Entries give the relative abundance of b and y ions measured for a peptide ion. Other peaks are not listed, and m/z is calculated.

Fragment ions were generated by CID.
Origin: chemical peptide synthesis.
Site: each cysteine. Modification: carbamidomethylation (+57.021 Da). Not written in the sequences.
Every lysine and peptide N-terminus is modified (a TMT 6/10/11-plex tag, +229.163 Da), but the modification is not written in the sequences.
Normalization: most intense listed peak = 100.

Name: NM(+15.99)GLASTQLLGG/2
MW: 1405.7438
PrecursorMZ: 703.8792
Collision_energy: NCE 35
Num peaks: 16
246.145 9 y3
344.213 9 b1
359.229 9 y4
487.287 18 y5
491.249 9 b2
548.270 9 b3
588.335 18 y6
661.354 64 b4
675.367 55 y7
732.391 100 b5
746.404 18 y8
819.423 36 b6
920.471 27 b7
1048.529 45 b8
1063.545 9 y11
1161.614 45 b9

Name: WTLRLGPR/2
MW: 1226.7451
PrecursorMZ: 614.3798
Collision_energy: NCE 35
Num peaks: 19
175.119 9 y1
272.172 15 y2
329.193 28 y3
393.745 37 b4(2+)
406.759 11 y7(2+)
416.250 73 b1
442.277 100 y4
450.287 9 b5(2+)
478.798 23 b6(2+)
517.297 36 b2
527.324 90 b7(2+)
598.378 41 y5
630.381 37 b3
711.462 19 y6
786.482 56 b4
812.510 51 y7
899.566 26 b5
956.588 31 b6
1053.641 65 b7

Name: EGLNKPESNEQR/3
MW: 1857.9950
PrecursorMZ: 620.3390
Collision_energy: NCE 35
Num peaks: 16
303.178 45 y2
359.213 5 b1
500.813 50 b5(2+)
529.318 10 b3
549.340 15 b6(2+)
608.828 10 y8(2+)
613.861 20 b7(2+)
633.295 15 y5
643.361 10 b4
657.377 10 b8(2+)
665.849 10 y9(2+)
714.398 30 b9(2+)
750.902 25 y11(2+)
778.920 100 b10(2+)
842.949 35 b11(2+)
859.390 20 y7